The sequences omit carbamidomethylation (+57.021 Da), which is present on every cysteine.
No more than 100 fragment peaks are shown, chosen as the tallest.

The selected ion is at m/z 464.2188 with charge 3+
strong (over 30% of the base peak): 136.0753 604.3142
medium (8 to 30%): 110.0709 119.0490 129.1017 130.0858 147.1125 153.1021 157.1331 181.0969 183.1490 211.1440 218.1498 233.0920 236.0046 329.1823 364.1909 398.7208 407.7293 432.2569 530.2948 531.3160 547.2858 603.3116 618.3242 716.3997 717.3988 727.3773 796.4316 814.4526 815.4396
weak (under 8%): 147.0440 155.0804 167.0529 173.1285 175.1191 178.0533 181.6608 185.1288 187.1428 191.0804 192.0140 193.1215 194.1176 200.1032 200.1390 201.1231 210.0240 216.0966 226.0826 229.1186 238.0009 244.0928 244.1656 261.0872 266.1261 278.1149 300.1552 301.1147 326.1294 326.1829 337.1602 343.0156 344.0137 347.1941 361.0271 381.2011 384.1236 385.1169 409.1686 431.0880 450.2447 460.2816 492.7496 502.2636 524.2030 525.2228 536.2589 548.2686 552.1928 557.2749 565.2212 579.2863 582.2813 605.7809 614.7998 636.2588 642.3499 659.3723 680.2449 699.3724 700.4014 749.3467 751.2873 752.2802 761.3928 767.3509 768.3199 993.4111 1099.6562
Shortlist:
1. YNEGMHQAIEAK: 99%
PTMs: none
Molecular formula: C59H91N17O20S
Calculated monoisotopic mass: 1389.6347 Da
Precursor error: -0.1 ppm
Protein's organism: Mycobacterium tuberculosis
Residues whose order the peaks leave open: Y1-N2, G4-M5
Marked peaks:
110.0709,Imm-H
129.1017,y1-H2O+
130.0858,y1-NH3+
136.0753,Imm-Y
147.1125,y1+
200.1390,y2-H2O+
201.1231,y2-NH3+
218.1498,y2+
261.0872,b2-NH3+
278.1149,b2+
301.1147,internal NEG
326.1294,internal GMH
329.1823,y3-H2O+
337.1602,internal HQA
347.1941,y3+
398.7208,y7++
450.2447,internal HQAI
460.2816,y4+
492.7496,y9++
531.3160,y5+
548.2686,y10-H2O++
557.2749,y10++
605.7809,y11-NH3++
642.3499,y6-NH3+
659.3723,y6+
796.4316,y7+

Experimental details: organism=Mycobacterium tuberculosis H37Rv. The digest was prepared with trypsin. Measured on Orbitrap Eclipse.